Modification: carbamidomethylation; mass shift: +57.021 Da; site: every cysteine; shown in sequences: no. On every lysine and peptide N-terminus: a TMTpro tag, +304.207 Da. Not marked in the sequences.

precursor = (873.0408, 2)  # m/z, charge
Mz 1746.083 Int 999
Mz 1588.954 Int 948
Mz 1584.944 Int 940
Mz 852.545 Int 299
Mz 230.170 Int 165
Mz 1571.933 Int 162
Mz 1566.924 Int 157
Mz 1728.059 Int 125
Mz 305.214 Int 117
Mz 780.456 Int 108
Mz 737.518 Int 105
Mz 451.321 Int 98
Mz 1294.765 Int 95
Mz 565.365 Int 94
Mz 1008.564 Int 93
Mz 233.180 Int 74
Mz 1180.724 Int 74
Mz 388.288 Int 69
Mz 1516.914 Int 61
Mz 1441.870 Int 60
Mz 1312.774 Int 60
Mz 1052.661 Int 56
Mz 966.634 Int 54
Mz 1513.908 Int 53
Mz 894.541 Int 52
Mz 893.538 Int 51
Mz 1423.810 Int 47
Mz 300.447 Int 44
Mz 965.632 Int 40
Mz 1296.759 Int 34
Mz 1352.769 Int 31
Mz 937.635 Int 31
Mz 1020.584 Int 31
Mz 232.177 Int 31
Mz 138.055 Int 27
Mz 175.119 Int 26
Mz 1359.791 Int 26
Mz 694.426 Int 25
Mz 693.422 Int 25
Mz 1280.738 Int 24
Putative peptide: KDISQNK
Assignment confidence: 99%
Lower-ranked matches: none in contention
PTMs: only the fixed ones | Calculated monoisotopic mass: 1744.0665 Da | Precursor error: +0.3 ppm | Share of listed intensity explained: 24% | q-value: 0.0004
Annotated peaks: 305.214 -> cleaved tag, 451.321 -> y1, 565.365 -> y2, 693.422 -> y3, 737.518 -> b1, 780.456 -> y4, 852.545 -> b2, 893.538 -> y5, 894.541 -> y5+i, 937.635 -> a3, 965.632 -> b3, 1008.564 -> y6, 1052.661 -> b4, 1180.724 -> b5, 1294.765 -> b6

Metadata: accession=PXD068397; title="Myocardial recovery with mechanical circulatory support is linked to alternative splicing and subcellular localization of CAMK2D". This sample is of Homo sapiens origin. Cleavage enzyme: trypsin. Measurements were performed with Q Exactive HF-X as the instrument. Peaks come from MaxQuant's processed lists, in which most multiply charged fragments are given as 1+.